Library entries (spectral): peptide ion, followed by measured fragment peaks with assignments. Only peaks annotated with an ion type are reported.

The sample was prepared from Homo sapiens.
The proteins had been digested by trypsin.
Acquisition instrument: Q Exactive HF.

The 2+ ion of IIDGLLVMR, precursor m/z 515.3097
158.092=0.037 "y1-NH3"
175.118=0.391 "y1"
199.180=0.606 "a2"
227.174=0.036 "b2"
284.194=0.037 "int GLL"
286.140=0.182 "int IDG"
289.131=0.047 "y2-NH3"
399.224=0.056 "b4"
405.226=0.047 "y3"
518.307=0.139 "y4"
688.418=0.452 "y6"
803.444=1.000 "y7"
916.527=0.200 "y8"
Match confidence: 0.99

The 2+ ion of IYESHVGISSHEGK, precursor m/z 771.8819
147.112=0.092 "y1"
173.127=0.078 "int IS-CO"
197.103=0.099 "int SH-CO"
201.123=0.098 "int IS"
204.134=0.304 "y2"
225.098=0.320 "int SH"
249.159=0.560 "a2"
277.155=0.345 "b2"
315.164=0.125 "y3-H2O"
324.164=0.095 "int SHV"
333.174=0.120 "y3"
354.138=0.111 "int ESH"
470.237=0.101 "y4"
517.202=0.079 "int YESH"
557.266=0.104 "y5"
602.290=0.276 "a5"
612.276=0.110 "b5-H2O"
626.291=0.089 "y6-H2O"
630.290=0.143 "b5"
644.303=0.332 "y6"
701.365=0.115 "a6"
729.359=0.267 "b6"
786.375=0.134 "b7"
814.403=1.000 "y8"
913.471=0.413 "y9"
1050.517=0.119 "y10"
1137.549=0.110 "y11"
1266.608=0.098 "y12"
Match confidence: 0.99

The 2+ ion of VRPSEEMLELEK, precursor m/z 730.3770
147.113=0.327 "y1"
215.139=0.072 "int LE-CO"
239.150=0.343 "b2-NH3"
243.134=0.118 "int LE"
256.177=0.153 "b2"
258.144=0.310 "y2-H2O"
276.155=0.188 "y2"
389.238=0.197 "y3"
471.739=0.051 "b8^2"
500.266=0.031 "y4-H2O"
518.278=0.076 "y4"
536.262=0.063 "b9^2"
698.347=0.168 "b6"
801.388=0.082 "a7"
829.389=0.348 "b7"
914.478=0.102 "a8"
942.472=0.280 "b8"
1043.519=0.158 "a9"
1071.514=1.000 "b9"
1156.601=0.132 "a10"
1184.600=0.303 "b10"
1204.568=0.181 "y10"
1285.641=0.194 "a11"
1313.639=0.329 "b11"
Match confidence: 0.99

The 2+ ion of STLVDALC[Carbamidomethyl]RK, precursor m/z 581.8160
147.112=0.101 "y1"
161.091=0.198 "a2"
171.076=0.185 "b2-H2O"
185.164=0.219 "int LV-CO"
187.144=0.082 "int TL-CO"
189.087=0.264 "b2"
197.128=0.068 "int TL-H2O"
213.159=0.081 "int LV"
215.138=0.094 "int TL"
284.159=0.766 "b3-H2O"
302.172=0.180 "b3"
324.186=0.027 "y5^2"
328.186=0.035 "int LVD"
381.702=0.028 "y6^2"
431.234=0.057 "y7^2"
463.244=0.126 "y3"
487.772=0.080 "y8^2"
576.331=0.165 "y4"
647.366=0.579 "y5"
744.381=0.037 "y6-H2O"
745.359=0.074 "y6-NH3"
762.390=1.000 "y6"
844.440=0.025 "y7-NH3"
861.459=0.675 "y7"
974.547=0.252 "y8"
Match confidence: 0.99

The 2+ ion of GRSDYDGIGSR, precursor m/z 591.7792
158.093=0.180 "y1-NH3"
175.119=0.472 "y1"
197.103=0.362 "b2-NH3"
214.129=0.123 "b2"
302.145=0.157 "y3-NH3"
319.172=0.152 "y3"
416.189=0.443 "b4"
489.278=1.000 "y5"
582.768=0.111 "prec-H2O^2"
604.303=0.137 "y6"
694.279=0.645 "b6"
751.302=0.217 "b7"
767.368=0.449 "y7"
836.390=0.153 "a8"
864.382=0.150 "b8"
882.398=0.101 "y8"
921.403=0.120 "b9"
969.433=0.390 "y9"
Match confidence: 0.99

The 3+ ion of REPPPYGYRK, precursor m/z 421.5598
147.112=0.173 "y1"
240.631=0.042 "b4^2"
258.155=0.032 "a2"
286.151=0.475 "b2"
286.185=0.042 "y2-NH3"
365.194=0.046 "b3-H2O"
383.203=1.000 "b3"
466.278=0.042 "y3"
523.296=0.323 "y4"
686.358=0.302 "y5"
783.413=0.308 "y6"
Match confidence: 0.99